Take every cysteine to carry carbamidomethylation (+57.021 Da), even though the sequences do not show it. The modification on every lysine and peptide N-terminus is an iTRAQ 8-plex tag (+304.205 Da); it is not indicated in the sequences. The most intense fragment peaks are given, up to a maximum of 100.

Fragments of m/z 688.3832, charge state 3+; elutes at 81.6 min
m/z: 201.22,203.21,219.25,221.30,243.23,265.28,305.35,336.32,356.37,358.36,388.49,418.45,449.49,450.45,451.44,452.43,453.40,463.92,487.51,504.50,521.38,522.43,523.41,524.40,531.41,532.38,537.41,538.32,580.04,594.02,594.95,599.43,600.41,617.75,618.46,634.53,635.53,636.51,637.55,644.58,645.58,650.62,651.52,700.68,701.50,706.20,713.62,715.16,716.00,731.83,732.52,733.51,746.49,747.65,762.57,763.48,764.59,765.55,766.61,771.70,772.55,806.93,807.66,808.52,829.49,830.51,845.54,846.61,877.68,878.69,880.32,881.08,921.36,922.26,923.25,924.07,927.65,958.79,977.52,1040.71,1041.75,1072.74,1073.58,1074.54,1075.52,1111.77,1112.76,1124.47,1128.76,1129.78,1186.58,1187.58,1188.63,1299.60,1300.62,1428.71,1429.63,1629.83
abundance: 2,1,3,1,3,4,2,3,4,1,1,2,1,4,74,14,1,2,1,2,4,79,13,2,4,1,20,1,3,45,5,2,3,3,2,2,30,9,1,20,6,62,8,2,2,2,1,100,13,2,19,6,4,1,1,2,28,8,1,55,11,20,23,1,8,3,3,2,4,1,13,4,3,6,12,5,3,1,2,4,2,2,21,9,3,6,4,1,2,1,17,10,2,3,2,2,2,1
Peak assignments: 715.16 is b9^2+, 522.43 is y2, 451.44 is y1, 650.62 is b8^2+, 771.70 is b10^2+, 594.02 is b7^2+, 635.53 is y3, 764.59 is y4, 1073.58 is b6, 806.93 is b11^2+ or y11^2+, 537.41 is b6^2+, 1186.58 is b7, 523.41 is y2 isotope, 1187.58 is b7 isotope, 636.51 is y3 isotope, 1074.54 is b6 isotope, 765.55 is y4 isotope, 829.49 is b4, 877.68 is y5, 746.49 is y4-H2O, 830.51 is b4 isotope, 1299.60 is b8, 599.43 is b2, 1428.71 is b9, 504.50 is y2-H2O, 1300.62 is b8 isotope, 1429.63 is b9 isotope, 878.69 is y5 isotope, 747.65 is y4-H2O isotope
Peptide call: FFDDPM(+15.99)LLELAK (confident)
Mods: oxidation on M6; Formula: C82[13C]14H151N19[15N]2O26S; Precursor error: +0.4 ppm; Intensity explained: 69%; Bond coverage: 8 of 11; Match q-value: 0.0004; Observed mass: 2062.128 Da

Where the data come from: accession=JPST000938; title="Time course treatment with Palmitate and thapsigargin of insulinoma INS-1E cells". Organism: Rattus rattus. Conditions of this sample: material: INS-1E insulinoma cells; strain: INS-1E. Digestion of the proteins employed trypsin. These are CID spectra acquired on LTQ Orbitrap Velos. Fragments were measured at unit resolution, so match them within 0.5 m/z.